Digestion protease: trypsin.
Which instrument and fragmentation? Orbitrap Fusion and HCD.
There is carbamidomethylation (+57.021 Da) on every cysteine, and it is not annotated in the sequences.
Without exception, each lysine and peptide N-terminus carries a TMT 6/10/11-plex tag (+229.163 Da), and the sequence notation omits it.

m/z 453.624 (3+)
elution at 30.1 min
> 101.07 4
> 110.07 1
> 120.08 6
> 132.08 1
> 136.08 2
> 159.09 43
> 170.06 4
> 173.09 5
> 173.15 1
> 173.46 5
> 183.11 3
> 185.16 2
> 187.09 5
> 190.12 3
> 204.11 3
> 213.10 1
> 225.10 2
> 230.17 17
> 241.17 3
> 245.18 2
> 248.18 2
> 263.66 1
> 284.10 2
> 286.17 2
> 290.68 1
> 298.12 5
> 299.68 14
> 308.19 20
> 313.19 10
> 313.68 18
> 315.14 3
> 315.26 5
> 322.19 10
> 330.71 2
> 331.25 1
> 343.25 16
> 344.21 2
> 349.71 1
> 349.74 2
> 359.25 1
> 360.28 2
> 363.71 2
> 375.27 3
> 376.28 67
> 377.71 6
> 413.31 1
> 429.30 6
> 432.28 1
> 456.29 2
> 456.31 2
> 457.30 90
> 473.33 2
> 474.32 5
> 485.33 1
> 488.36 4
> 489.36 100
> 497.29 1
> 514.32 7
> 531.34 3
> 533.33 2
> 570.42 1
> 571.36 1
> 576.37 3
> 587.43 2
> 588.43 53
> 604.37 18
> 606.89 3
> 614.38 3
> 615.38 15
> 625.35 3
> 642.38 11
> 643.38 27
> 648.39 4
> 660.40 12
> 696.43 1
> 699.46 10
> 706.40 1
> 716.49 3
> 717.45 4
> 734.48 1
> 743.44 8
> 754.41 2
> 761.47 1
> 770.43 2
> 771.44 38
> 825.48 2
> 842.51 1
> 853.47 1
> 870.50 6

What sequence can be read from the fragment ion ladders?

The precursor sits at m/z 453.624 with charge 3+, so the neutral mass is 1357.850 Da.

y ladder from the C-terminus, baseline water + proton = 19.018:
y1 376.28: +357.26 = K(+229.16)
y2 489.36: +113.08 = L/I
y3 588.43: +99.07 = V
y4 716.49: +128.06 = Q
Difference between MH+ and the last y ion: 642.37 = an unread stretch

b series, reading in from the N-terminus, initial value a proton (1.007):
b1 343.25: +342.24 = L/I with the terminal +229.16
b2 457.30: +114.05 = N
b3 643.38: +186.08 = W
b4 771.44: +128.06 = Q
b5 870.50: +99.06 = V
How far from the last b ion to MH+ minus water? 470.35 = a gap (could be K(+229.16) + L/I, in either order)

This spectrum was matched to INWQVLK, which has a computed mass of 1357.849 Da. The masses do not tell L from I, so that choice is not read from the ladders.

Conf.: very high, 99%
Peak assignments: {"376.28": "y1 +K", "489.36": "y2 +L", "245.18": "y2^2+", "588.43": "y3 +V", "716.49": "y4 +Q", "343.25": "b1 +I", "457.30": "b2 +N", "643.38": "b3 +W", "771.44": "b4 +Q", "870.50": "b5 +V", "359.25": "y1-NH3", "570.42": "y3-H2O", "699.46": "y4-NH3", "754.41": "b4-NH3", "853.47": "b5-NH3", "315.26": "a1", "429.30": "a2", "615.38": "a3", "743.44": "a4", "842.51": "a5", "315.14": "internal WQ", "101.07": "Q immonium", "159.09": "W immonium", "230.17": "tag ion"}